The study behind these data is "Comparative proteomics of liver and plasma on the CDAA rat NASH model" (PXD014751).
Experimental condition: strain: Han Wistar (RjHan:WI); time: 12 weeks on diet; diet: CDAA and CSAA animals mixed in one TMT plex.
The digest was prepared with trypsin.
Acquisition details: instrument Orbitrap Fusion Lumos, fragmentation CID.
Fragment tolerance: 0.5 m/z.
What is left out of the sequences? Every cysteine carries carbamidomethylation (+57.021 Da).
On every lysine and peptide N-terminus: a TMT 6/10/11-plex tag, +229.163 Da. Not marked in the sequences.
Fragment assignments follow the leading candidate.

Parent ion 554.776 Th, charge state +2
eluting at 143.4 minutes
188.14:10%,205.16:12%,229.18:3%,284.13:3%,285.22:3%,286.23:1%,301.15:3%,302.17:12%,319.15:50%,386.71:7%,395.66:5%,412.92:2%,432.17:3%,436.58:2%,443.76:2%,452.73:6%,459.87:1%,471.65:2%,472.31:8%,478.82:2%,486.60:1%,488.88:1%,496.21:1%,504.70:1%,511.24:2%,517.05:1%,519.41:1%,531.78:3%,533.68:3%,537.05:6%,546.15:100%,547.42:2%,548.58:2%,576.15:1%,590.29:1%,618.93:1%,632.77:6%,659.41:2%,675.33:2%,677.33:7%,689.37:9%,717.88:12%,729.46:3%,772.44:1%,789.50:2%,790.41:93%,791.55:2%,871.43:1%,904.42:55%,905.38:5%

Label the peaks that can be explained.
y1-NH3 at 188.14, y1 at 205.16, y2-NH3 at 302.17, y2 at 319.15, y3 at 432.17, precursor-H2O^2+ at 546.15, b4 at 590.29, b5 at 677.33, b6 at 790.41, b6 isotope at 791.55, b7 at 904.42, b7 isotope at 905.38

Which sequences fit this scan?
1) ASDSSINW	confident

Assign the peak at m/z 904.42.
That's b7 at m/z 904.42, in other words the first 7 residues (ASDSSIN), charge 1+.

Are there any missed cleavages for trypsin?
It has none.